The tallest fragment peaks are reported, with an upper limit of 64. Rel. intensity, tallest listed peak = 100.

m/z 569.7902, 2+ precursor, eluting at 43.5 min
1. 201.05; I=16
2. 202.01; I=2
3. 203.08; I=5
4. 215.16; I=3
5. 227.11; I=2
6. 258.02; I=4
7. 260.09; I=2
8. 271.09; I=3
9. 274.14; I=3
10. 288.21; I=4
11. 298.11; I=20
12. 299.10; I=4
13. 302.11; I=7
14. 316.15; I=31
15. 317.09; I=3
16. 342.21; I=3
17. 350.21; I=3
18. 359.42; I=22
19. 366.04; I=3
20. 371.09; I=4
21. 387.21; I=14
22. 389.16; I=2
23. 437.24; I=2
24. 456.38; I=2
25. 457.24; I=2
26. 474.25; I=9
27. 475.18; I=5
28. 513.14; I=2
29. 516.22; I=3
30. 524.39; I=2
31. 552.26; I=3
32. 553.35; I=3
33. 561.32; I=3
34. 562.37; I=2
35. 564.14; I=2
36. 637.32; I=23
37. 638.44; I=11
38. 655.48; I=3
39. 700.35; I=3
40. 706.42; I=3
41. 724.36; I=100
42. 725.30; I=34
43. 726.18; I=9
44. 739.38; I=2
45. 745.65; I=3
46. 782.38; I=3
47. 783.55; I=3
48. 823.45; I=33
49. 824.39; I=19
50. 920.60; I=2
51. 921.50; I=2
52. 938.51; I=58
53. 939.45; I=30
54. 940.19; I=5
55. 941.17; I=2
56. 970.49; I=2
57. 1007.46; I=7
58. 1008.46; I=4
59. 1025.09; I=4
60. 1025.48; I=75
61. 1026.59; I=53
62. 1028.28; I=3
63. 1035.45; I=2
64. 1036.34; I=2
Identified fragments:
- 359.42: y3 +ALR
- 474.25: y4 +D
- 637.32: y5 +Y
- 724.36: y6 +S
- 823.45: y7 +V
- 938.51: y8 +D
- 1025.48: y9 +S
- 201.05: b2 +IS
- 316.15: b3 +D
- 342.21: y3-NH3
- 457.24: y4-NH3
- 706.42: y6-H2O
- 1007.46: y9-H2O
- 298.11: b3-H2O
- 387.21: a4
- 638.44: y5 iso1
- 725.30: y6 iso1
- 824.39: y7 iso1
- 939.45: y8 iso1
- 1026.59: y9 iso1
ID: ISDVSYDALR
Est. probability: 99%
Modified residues: none; Chemical formula: C49H79N13O18; Calculated monoisotopic mass: 1137.5666 Da; Error: -0.7 ppm; Share of listed intensity explained: 80%; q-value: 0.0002; Precursor neutral mass: 1137.566 Da

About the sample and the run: In terms of species, the sample is from Arabidopsis thaliana. Sample details: genotype: DCS6 overexpression (YFP tag); treatment: immunoprecipitation bait DCS6 (YFP tag). The sample was digested using trypsin. These are HCD spectra acquired on Orbitrap Fusion. Fragment tolerance: 0.5 m/z.